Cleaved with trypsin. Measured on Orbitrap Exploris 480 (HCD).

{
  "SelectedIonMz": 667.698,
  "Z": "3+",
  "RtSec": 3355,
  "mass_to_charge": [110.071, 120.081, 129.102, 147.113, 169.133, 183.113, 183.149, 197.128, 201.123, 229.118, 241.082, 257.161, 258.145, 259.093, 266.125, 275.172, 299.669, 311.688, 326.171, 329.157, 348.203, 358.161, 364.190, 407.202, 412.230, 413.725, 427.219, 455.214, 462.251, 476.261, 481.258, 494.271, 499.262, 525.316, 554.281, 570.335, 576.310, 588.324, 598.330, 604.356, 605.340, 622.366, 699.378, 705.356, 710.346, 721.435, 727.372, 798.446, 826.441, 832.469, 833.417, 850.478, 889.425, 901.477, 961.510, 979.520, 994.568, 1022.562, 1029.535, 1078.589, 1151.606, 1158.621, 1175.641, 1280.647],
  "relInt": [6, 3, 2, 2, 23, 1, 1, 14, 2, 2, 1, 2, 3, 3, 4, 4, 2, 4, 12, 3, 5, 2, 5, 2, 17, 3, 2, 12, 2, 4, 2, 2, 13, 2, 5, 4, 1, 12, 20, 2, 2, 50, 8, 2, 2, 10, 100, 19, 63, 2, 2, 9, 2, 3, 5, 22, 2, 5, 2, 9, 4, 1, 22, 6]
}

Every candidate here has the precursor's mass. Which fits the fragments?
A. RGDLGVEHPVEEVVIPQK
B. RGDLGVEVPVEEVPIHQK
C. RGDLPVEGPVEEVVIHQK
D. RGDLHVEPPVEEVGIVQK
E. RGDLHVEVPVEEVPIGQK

B. Matched b and y fragment ions: 8 for A, 25 for B, 5 for C, 3 for D and 3 for E.

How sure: confident, 99%
Ions assigned:
mz,ion
147.113,y1 +K
275.172,y2 +Q
412.230,y3 +H
525.316,y4 +I
622.366,y5 +P
311.688,y5²⁺
721.435,y6 +V
850.478,y7 +E
979.520,y8 +E
1078.589,y9 +V
1175.641,y10 +P
588.324,y10²⁺
329.157,b3 +RGD
499.262,b5 +LG
598.330,b6 +V
299.669,b6²⁺
727.372,b7 +E
364.190,b7²⁺
826.441,b8 +V
413.725,b8²⁺
462.251,b9²⁺ +P
1022.562,b10 +V
1151.606,b11 +E
576.310,b11²⁺
1280.647,b12 +E
129.102,y1-H2O
257.161,y2-H2O
258.145,y2-NH3
605.340,y5-NH3
832.469,y7-H2O
961.510,y8-H2O
1158.621,y10-NH3
710.346,b7-NH3
570.335,a6
699.378,a7
798.446,a8
994.568,a10
169.133,int(VP-CO)
197.128,int(VP)
201.123,int(DL-CO)
229.118,int(DL)
241.082,int(EE-H2O)
259.093,int(EE)
266.125,int(HQ)
326.171,int(EVP)
348.203,int(PIH)
358.161,int(VEE)
455.214,int(PVEE)
476.261,int(PIHQ)
554.281,int(PVEEV)
110.071,H immonium